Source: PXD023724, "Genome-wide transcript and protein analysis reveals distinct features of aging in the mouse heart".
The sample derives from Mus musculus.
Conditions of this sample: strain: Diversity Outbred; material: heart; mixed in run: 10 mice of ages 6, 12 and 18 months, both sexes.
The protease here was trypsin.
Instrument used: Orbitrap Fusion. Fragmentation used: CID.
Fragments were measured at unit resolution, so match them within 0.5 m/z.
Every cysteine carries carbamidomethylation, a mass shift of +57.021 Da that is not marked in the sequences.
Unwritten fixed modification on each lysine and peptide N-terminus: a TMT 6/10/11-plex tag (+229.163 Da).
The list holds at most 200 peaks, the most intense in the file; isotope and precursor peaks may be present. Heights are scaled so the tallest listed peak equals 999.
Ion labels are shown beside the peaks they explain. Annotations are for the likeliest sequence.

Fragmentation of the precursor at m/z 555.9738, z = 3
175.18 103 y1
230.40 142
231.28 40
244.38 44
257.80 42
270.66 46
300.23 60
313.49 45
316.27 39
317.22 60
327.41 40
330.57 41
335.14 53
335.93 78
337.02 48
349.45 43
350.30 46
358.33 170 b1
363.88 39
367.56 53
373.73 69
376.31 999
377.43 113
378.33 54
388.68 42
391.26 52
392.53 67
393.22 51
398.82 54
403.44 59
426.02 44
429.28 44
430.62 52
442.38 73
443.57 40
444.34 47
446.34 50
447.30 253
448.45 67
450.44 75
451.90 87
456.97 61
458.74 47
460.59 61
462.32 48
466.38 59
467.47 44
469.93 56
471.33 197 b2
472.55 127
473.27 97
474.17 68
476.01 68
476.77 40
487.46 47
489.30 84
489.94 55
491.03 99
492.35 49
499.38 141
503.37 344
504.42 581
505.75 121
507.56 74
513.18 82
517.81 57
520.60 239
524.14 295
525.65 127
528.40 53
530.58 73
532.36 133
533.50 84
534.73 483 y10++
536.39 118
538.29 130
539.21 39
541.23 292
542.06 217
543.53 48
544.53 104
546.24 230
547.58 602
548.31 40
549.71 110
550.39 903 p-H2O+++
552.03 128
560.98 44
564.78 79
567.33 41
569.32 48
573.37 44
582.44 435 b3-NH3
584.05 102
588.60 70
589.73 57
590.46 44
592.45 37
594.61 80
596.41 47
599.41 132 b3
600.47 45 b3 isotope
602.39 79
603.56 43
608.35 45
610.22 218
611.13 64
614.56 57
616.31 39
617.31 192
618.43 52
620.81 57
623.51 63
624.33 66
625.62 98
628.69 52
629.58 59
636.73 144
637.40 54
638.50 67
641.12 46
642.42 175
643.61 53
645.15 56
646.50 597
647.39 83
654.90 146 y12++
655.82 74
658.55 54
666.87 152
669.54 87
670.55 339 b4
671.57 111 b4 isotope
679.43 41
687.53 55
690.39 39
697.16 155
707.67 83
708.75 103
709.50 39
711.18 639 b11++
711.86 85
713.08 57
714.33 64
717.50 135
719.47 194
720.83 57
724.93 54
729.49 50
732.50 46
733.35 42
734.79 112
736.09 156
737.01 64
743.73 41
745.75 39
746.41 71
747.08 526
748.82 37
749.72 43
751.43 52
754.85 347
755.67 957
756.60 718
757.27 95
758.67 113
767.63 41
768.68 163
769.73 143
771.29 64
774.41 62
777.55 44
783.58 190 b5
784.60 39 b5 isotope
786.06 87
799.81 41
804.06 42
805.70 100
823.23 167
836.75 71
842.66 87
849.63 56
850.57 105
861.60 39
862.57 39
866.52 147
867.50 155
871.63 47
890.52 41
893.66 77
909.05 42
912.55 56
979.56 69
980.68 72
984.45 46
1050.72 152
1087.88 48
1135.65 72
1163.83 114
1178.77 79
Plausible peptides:
1. QLQALSSELAQAR + a sodium ion in place of a proton (+21.982 Da) (site open), 0.60
2. QLREHYM[Oxidation]SK, 0.10
Different peptides fit this precursor.